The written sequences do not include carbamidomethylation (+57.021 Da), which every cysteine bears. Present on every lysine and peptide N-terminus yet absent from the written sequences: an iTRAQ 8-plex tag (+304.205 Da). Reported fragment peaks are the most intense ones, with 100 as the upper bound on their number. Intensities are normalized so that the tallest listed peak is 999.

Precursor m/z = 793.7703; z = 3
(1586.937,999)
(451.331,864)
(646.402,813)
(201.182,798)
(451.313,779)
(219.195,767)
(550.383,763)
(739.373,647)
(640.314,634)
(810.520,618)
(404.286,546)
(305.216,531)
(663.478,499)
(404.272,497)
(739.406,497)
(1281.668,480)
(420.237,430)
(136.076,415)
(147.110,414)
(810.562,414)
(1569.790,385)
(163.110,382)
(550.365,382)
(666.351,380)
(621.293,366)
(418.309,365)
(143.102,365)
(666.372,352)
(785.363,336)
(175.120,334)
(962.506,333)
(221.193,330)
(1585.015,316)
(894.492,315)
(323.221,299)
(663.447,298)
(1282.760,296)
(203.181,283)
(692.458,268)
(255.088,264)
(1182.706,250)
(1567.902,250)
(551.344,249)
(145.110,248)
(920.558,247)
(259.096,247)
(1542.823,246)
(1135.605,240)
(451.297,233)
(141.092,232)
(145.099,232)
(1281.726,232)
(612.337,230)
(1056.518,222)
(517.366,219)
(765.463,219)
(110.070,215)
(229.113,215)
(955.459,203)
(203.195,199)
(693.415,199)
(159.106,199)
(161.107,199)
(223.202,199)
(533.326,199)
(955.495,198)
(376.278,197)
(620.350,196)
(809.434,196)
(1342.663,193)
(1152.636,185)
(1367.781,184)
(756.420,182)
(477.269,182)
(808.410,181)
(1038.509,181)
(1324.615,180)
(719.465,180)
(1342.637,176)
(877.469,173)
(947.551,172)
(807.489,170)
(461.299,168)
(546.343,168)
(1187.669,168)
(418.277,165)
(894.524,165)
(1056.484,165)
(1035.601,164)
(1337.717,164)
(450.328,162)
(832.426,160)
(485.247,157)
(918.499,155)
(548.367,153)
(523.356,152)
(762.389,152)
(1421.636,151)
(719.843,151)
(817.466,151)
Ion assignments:
y1 +K	451.313
y2 +V	550.383
y3 +I	663.478
b1 +D	420.237
b2 +G	477.269
b3 +Y	640.314
b4 +V	739.406
b6 +SE	955.459
b7 +T	1056.518
b10 +NAT	1342.637
b12 +NI	1569.790
b5-H2O	808.410
b7-H2O	1038.509
b10-H2O	1324.615
a3	612.337
immonium Y	136.076
Assignment: DGYVSETNATNIFIVK
Match probability: 0.99
Modified residues: only the fixed ones; Elemental formula: C93[13C]14H171N25[15N]2O33; Theoretical neutral mass: 2378.2943 Da; Precursor mass error: -2.2 ppm; Intensity explained: 19%; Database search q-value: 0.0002; Precursor neutral mass: 2378.289 Da
Likely interfering peptide: VFDIDLQK [z=2] - b2 551.344, b3 666.372, y3 692.458, y4 807.489, y6 1035.601

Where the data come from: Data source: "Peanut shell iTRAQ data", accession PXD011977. Species sampled: Arachis hypogaea. Peptides were produced with trypsin as the protease. Acquisition was done on TripleTOF 5600.